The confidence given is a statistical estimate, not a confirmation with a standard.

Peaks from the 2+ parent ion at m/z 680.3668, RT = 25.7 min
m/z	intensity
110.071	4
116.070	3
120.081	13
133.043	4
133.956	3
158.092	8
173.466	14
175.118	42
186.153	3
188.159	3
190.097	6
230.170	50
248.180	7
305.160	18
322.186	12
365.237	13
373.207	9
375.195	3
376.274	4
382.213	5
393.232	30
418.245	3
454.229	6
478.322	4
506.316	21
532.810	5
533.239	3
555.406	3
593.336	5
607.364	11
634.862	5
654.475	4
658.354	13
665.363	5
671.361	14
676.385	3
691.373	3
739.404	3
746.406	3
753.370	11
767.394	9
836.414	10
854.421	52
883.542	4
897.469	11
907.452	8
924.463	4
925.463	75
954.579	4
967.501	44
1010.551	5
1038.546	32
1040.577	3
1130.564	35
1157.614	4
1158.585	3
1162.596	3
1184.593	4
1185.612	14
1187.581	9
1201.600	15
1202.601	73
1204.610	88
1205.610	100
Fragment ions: 120.081 imm. F, 133.043 imm. C(cam), 158.092 y1-17, 175.118 y1, 230.170 tag ion, 305.160 y2-17, 322.186 y2, 365.237 a1, 393.232 b1, 418.245 y3-17, 478.322 a2, 506.316 b2, 593.336 y5, 607.364 b3, 671.361 precursor-18(2+), 739.404 a4, 753.370 y6, 767.394 b4, 836.414 b5-18, 854.421 b5, 897.469 a6, 907.452 b6-18, 925.463 b6, 967.501 y8, 1010.551 a7, 1038.546 b7, 1157.614 a8, 1185.612 b8
Leading candidate: [+229.1629]-YLTC[+57.0215]SAIFR
Assignment confidence: almost certain, 99%
Alternative assignments: nothing close
Chemical formula: C59[13C]4H99N14[15N]O16S; Mass error: -2.1 ppm; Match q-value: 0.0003; Species: Chaetomium thermophilum; Residues whose order the peaks leave open: none

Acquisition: organism=Thermochaetoides thermophila. Recorded for this sample: strain: CGMCC 3.17990; material: mycelium; medium: CCM medium; time: 3 days growth; temperature: 30, 50 and 55 °C mixed in one TMT set; fraction: 18. The proteins had been digested by trypsin. Spectra were recorded on Q Exactive Plus using HCD fragmentation.